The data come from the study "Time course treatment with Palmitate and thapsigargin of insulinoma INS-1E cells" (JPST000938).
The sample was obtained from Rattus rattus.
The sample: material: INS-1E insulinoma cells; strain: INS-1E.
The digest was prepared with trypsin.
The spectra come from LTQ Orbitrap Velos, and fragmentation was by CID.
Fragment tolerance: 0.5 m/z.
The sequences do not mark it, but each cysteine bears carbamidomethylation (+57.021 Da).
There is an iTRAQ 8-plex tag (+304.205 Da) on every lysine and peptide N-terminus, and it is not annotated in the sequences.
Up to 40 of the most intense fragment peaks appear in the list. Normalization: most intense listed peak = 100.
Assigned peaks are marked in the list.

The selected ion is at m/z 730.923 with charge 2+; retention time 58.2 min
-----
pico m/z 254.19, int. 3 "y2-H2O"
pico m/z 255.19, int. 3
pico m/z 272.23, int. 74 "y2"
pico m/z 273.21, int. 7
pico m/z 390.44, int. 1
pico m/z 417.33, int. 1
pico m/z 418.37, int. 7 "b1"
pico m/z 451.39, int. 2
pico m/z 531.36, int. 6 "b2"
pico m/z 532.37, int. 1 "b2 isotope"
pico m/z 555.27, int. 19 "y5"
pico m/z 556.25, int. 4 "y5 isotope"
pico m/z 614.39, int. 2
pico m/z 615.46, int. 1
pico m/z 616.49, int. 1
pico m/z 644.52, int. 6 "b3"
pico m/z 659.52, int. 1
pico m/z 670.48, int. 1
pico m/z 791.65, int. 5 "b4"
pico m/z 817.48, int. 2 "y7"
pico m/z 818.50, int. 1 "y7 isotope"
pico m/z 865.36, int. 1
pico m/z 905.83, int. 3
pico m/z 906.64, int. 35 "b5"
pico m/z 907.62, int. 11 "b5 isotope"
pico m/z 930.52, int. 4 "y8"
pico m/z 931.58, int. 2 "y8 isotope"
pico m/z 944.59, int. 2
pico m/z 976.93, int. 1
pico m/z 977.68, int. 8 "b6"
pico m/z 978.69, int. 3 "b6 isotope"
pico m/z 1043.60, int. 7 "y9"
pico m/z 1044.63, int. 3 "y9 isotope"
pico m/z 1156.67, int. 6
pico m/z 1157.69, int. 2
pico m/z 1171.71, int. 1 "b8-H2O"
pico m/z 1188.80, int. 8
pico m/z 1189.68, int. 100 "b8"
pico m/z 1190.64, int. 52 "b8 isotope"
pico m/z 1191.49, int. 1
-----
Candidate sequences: {"LLLFDAPDPR": "confident, 99%"}
Modifications: only the fixed ones
Elemental formula: C61[13C]7H109N16[15N]O18
Calculated mass: 1459.8342 Da
Explained intensity: 89%
Bonds covered: 7 of 9
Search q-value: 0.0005
From protein: non-specific serine/threonine protein kinase (Cdc42bpg, D3Z837)
Stretches of unproven order: P7-D8, P9-R10